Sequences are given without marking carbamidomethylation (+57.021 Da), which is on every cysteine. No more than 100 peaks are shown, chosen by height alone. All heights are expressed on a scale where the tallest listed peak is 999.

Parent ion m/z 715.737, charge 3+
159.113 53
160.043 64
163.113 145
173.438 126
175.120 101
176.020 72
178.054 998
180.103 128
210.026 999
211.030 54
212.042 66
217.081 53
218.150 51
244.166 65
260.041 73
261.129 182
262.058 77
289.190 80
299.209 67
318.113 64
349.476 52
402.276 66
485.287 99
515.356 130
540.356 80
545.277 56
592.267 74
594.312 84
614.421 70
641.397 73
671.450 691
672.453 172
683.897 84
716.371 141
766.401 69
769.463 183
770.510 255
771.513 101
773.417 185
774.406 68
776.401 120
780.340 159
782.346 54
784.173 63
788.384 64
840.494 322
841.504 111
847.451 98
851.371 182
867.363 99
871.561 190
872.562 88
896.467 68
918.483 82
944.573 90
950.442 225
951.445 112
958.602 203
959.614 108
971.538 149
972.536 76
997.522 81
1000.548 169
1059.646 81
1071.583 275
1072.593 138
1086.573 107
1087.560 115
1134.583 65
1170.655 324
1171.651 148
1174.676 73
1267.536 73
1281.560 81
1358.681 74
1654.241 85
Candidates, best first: {"KAVQLTQAMDTSTVGVLLAAK": "99%"}
PTMs: none
Chemical formula: C93H165N25O30S
Calculated monoisotopic mass: 2144.1875 Da
Backbone bonds with an ion: 16 of 20
From protein: Protein transport protein Sec31A (SEC31A, O94979)
Protein positions: 729-749
Protein's organism: Homo sapiens
Measured neutral mass: 2144.189 Da
Order not fixed by the main ion series: K1-V3, Q4-L5, A20-K21
Annotated peaks: 218.150 y2, 289.190 y3, 299.209 b3, 318.113 int. AMD, 402.276 y4, 515.356 y5, 540.356 b5, 594.312 b11 2+, 614.421 y6, 641.397 b6, 671.450 y7, 672.453 y7 13C, 766.401 b15 2+, 769.463 b7, 770.510 y8, 771.513 y8 13C, 840.494 b8, 841.504 b8 13C, 871.561 y9, 872.562 y9 13C, 958.602 y10, 959.614 y10 13C, 971.538 b9, 972.536 b9 13C, 1000.548 y20-NH3 2+, 1059.646 y11, 1086.573 b10, 1174.676 y12, 1358.681 b13-NH3

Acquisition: The specimen is from Homo sapiens. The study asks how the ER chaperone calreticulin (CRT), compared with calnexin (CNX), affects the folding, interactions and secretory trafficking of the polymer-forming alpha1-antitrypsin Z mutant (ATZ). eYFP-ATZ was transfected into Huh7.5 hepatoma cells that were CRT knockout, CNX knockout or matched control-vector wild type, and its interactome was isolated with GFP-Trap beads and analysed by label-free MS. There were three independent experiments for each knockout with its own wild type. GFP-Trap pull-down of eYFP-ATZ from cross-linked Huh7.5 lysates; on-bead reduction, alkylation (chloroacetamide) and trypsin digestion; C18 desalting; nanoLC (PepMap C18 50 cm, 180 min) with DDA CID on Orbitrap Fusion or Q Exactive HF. Sample details: strain: Huh7.5; material: hepatoma cells; treatment: transfected with eYFP-ATZ; extract: GFP-Trap pull-down of eYFP-ATZ. Digested with trypsin. Dissociation method: HCD.